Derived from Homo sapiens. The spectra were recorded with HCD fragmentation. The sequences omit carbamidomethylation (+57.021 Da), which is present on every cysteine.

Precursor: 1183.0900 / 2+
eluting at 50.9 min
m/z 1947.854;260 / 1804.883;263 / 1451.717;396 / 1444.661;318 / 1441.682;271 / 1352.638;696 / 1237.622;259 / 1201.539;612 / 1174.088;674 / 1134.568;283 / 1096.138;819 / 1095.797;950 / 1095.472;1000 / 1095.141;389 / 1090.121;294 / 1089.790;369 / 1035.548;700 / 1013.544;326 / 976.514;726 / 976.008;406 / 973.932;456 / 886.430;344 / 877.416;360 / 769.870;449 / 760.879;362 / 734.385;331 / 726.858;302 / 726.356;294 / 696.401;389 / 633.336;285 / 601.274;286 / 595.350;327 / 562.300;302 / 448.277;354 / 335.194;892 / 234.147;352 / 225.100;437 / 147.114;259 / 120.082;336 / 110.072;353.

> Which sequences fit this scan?
1. PPGPNVATTTVSDDVSMTFITSK | very strong

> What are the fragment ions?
{"immonium F": 120.082, "y1": 147.114, "y2": 234.147, "y3": 335.194, "y4": 448.277, "b6": 562.300, "y5": 595.350, "b7": 633.336, "y6": 696.401, "b8": 734.385, "y9": 1013.544, "b11": 1035.548, "y22^2": 1134.568, "p-H2O^2": 1174.088, "b13": 1237.622, "b14": 1352.638, "b15": 1451.717}